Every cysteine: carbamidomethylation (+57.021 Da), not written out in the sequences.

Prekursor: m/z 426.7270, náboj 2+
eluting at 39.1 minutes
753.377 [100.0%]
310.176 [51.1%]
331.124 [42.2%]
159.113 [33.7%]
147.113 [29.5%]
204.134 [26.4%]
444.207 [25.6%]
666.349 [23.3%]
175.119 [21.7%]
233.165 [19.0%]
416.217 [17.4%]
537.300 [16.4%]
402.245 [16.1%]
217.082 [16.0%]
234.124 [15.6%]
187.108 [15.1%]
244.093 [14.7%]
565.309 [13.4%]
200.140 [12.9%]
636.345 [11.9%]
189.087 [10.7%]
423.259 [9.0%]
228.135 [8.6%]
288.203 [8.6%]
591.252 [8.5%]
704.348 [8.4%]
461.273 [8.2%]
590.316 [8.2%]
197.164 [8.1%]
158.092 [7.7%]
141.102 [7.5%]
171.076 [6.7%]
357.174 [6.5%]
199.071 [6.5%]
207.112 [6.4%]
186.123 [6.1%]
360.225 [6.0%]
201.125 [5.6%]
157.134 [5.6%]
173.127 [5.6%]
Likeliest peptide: VSENIYK
Certainty: 99%
PTMs: none | Elemental formula: C38H61N9O13 | Calculated monoisotopic mass: 851.4389 Da | Precursor mass error: +0.7 ppm | Cleavages seen: 6 of 6 | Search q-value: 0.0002 | Protein's organism: Rattus norvegicus | Order not fixed by the main ion series: none
Labelled peaks: y1 (147.113), a2 (159.113), b2 (187.108), internal-SE-CO (189.087), internal-SE-H2O (199.071), internal-NI-CO (200.140), internal-SE (217.082), internal-NI (228.135), internal-EN (244.093), y2 (310.176), internal-SEN (331.124), internal-ENI (357.174), y3 (423.259), internal-SENI (444.207), y4 (537.300), y5 (666.349), y6 (753.377)

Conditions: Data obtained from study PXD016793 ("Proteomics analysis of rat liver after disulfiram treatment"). The specimen is from Rattus norvegicus. Recorded for this sample: strain: Sprague-Dawley; material: liver; treatment: disulfiram; dose: 100 mg/kg body weight; medium: standard diet; time: 12 weeks. Digest: trypsin. Instrument: Q Exactive; fragmentation: HCD.